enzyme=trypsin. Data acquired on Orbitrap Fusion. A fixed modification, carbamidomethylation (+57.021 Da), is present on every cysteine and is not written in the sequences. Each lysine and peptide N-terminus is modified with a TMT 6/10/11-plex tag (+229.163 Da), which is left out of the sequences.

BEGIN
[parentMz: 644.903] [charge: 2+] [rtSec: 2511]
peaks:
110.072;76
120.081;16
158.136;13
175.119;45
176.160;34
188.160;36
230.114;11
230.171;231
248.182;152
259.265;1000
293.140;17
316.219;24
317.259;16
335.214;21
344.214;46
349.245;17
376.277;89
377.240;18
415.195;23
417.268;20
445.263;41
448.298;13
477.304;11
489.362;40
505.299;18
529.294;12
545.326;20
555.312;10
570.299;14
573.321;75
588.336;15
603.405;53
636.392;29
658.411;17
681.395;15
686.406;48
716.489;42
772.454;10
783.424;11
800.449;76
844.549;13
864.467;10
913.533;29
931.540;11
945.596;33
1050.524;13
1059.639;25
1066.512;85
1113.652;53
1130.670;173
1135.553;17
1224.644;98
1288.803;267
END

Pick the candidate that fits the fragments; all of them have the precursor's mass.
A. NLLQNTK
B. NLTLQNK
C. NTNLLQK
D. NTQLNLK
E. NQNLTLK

NTQLNLK, candidate D.

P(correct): 0.99
Fragment annotation:
mz,ion
230.171,intact tag
316.219,a1
344.214,b1
376.277,y1
417.268,a2
445.263,b2
489.362,y2
545.326,a3
555.312,b3-H2O
573.321,b3
603.405,y3
636.392,prec-NH3++
658.411,a4
686.406,b4
716.489,y4
772.454,a5
783.424,b5-NH3
800.449,b5
844.549,y5
913.533,b6
945.596,y6
1288.803,prec